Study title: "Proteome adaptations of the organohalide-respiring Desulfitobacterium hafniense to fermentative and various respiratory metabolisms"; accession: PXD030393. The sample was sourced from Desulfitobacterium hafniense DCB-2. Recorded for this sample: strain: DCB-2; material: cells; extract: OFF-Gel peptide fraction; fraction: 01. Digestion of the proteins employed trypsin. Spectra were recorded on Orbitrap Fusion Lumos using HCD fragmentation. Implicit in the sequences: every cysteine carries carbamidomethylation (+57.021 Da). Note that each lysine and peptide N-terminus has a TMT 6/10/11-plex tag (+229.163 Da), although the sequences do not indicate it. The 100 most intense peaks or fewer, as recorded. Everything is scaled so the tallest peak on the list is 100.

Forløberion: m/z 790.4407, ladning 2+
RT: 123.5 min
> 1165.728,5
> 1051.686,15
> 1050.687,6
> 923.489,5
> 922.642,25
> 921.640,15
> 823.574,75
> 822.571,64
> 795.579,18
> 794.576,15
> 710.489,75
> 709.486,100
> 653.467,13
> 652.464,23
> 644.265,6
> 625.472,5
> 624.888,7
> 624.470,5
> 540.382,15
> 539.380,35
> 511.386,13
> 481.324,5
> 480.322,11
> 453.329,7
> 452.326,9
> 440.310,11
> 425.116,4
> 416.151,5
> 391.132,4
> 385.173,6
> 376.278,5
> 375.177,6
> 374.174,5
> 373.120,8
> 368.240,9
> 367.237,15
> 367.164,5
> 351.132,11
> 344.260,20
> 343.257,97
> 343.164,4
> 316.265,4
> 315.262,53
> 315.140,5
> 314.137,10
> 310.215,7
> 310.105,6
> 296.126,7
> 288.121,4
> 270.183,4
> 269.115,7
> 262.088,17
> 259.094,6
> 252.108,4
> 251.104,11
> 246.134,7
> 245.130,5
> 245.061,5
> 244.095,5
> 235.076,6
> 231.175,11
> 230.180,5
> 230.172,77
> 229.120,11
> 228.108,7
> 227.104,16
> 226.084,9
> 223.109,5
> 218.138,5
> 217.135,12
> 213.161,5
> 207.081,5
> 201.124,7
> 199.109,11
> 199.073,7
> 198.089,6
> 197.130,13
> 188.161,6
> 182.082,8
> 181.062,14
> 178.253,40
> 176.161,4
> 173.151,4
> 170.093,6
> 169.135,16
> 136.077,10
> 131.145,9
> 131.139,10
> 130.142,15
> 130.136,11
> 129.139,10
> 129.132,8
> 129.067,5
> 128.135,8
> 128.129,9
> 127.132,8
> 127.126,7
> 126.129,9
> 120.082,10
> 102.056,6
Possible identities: {"IPVLGLVENM(+15.99)SY": "99%"}
Elemental formula: C69[13C]4H119N14[15N]O21S
Error: +8.7 ppm
Cleavages seen: 11 of 11
Protein: Iron-sulfur cluster carrier protein (Dhaf_1985, B8FRB0)
Precursor neutral mass: 1578.867 Da
Fragment annotation:
mz,ion
182.082,y1
269.115,y2
416.151,y3
343.257,b1
440.310,b2
539.380,b3
652.464,b4
709.486,b5
822.571,b6
921.640,b7
1050.687,b8
251.104,y2-H2O
315.262,a1
511.386,a3
624.470,a4
794.576,a6
270.183,int(VLG)
310.215,int(PVL)
343.164,int(VEN)
367.237,int(PVLG)
373.120,int(ENM(+15.99)-H2O)
391.132,int(ENM(+15.99))
480.322,int(PVLGL)
102.056,imm E
136.077,imm Y
230.172,tag ion
126.129,reporter ion
127.126,reporter ion
127.132,reporter ion
128.129,reporter ion
128.135,reporter ion
129.132,reporter ion
129.139,reporter ion
130.136,reporter ion
130.142,reporter ion
131.139,reporter ion
131.145,reporter ion
231.175,tag ion isotope
252.108,y2-H2O isotope
316.265,a1 isotope
344.260,b1 isotope
481.324,int(PVLGL) isotope
540.382,b3 isotope
653.467,b4 isotope
710.489,b5 isotope